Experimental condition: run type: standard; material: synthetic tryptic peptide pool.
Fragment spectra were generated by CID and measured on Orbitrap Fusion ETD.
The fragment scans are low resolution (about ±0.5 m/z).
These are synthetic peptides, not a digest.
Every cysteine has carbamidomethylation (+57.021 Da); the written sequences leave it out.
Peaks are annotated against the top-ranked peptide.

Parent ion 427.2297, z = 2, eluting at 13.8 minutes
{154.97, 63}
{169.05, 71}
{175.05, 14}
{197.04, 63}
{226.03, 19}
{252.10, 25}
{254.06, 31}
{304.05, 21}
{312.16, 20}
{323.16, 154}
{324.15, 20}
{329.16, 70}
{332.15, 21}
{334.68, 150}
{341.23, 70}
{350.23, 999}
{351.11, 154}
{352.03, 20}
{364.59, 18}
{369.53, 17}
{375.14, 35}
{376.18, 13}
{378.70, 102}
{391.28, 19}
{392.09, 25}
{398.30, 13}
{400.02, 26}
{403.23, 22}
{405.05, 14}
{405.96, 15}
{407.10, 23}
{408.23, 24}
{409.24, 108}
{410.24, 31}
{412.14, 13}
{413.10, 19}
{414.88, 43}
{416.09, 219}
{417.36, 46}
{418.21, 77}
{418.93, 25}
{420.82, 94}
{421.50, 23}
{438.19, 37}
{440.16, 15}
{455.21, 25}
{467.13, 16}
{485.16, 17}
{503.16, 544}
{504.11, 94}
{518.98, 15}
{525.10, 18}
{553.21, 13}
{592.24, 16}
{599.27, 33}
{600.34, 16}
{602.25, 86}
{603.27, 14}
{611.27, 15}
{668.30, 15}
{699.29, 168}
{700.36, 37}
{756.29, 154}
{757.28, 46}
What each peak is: [(329.16, "y3"), (416.09, "y4"), (503.16, "y5"), (602.25, "y6"), (699.29, "y7"), (350.23, "y7^2+"), (756.29, "y8"), (378.70, "y8^2+"), (154.97, "b2"), (252.10, "b3"), (438.19, "b5"), (312.16, "y3-NH3"), (323.16, "a4"), (418.21, "parent-H2O^2+"), (504.11, "y5 13C"), (603.27, "y6 13C"), (700.36, "y7 13C"), (757.28, "y8 13C")]
Hits:
#1 PGPVSSPGR (very high, 99%)
Calculated monoisotopic mass: 852.4454 Da
Intensity explained: 65%
Bonds covered: 6 of 8